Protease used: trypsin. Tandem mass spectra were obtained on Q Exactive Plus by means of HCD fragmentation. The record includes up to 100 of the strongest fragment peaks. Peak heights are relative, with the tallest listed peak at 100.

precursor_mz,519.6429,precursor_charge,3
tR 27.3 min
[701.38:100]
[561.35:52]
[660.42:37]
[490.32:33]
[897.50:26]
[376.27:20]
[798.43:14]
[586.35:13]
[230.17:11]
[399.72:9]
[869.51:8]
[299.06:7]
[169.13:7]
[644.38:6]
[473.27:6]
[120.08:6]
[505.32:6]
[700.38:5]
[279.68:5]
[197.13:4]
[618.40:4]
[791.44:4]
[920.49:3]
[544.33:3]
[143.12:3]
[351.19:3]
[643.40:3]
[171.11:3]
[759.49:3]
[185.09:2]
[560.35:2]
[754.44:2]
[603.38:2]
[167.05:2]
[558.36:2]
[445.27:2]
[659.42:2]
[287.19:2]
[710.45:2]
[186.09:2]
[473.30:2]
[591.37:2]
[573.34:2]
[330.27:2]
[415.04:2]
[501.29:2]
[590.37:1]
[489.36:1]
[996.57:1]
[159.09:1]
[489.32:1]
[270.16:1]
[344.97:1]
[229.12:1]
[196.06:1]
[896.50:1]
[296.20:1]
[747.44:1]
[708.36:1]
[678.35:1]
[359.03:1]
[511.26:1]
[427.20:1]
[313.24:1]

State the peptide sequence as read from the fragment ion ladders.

The precursor at m/z 519.6429, charge 3+, has a neutral mass of 1555.907 Da.

y ladder from the C-terminus, baseline water + proton = 19.018:
y1 376.27: +357.25 = K(+229.16)
y2 490.32: +114.05 = N
y3 561.35: +71.03 = A
y4 660.42: +99.07 = V
y5 759.49: +99.07 = V
What remains between the final y ion and the whole peptide (MH+)? 797.42 = an unassigned stretch

b ions: N-terminus first, starting mass one proton (1.007):
b1 287.19: +286.18 = G with the terminal +229.16
b2 473.27: +186.08 = W
b3 586.35: +113.08 = L/I
b4 701.38: +115.03 = D
b5 798.43: +97.05 = P
b6 897.50: +99.07 = V
b7 996.57: +99.07 = V
Difference between MH+ less water and the last b ion: 542.33 = an unassigned stretch

This spectrum was matched to (+229.16)-GWLDPVVANK(+229.16), which has a computed mass of 1555.913 Da. The steps do not tell L from I, so the letters chosen there are not shown by the ladders.

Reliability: secure, 99%
What each peak is: 143.12 = int VA-CO; 159.09 = imm W; 169.13 = int PV-CO; 171.11 = int VA; 186.09 = int AN; 197.13 = int PV; 229.12 = int LD; 230.17 = whole tag; 287.19 = b1; 296.20 = int PVV; 376.27 = y1; 445.27 = a2; 473.27 = b2; 473.30 = y2-NH3; 490.32 = y2; 544.33 = y3-NH3; 558.36 = a3; 561.35 = y3; 586.35 = b3; 643.40 = y4-NH3; 660.42 = y4; 701.38 = b4; 759.49 = y5; 798.43 = b5; 869.51 = a6; 897.50 = b6; 996.57 = b7